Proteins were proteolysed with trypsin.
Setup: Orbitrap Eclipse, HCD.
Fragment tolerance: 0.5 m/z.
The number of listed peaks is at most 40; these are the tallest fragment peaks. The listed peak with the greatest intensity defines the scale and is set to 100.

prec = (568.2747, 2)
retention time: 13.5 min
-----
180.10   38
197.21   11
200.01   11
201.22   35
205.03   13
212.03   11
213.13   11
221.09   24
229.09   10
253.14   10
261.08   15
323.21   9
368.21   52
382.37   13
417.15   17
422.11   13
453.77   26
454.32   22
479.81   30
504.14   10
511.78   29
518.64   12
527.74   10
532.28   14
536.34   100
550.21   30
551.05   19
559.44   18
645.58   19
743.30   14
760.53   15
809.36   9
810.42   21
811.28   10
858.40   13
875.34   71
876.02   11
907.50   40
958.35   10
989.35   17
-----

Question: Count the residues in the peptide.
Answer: 9 residues.

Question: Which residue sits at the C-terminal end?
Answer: Lysine (K)

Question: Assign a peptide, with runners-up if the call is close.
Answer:
1. LM(ox)DDLDRNK [99%]

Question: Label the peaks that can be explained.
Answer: 261.08 -> b2 or y2 | 323.21 -> y5^2+ | 417.15 -> y3 | 511.78 -> y8^2+ | 532.28 -> y4 | 559.44 -> precursor-H2O^2+ | 743.30 -> y6-NH3 | 858.40 -> b7-NH3 or y7-NH3 | 875.34 -> y7 | 989.35 -> b8

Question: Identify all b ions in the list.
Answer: b8.

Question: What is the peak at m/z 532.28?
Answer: Assignment for m/z 532.28: y4, i.e. the last 4 residues (DRNK), charge 1+.

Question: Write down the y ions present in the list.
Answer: y3, y4, y5, y7 and y8.

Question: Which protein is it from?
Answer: Protein S100-A6 (S100a6, P14069), residues 56 to 64.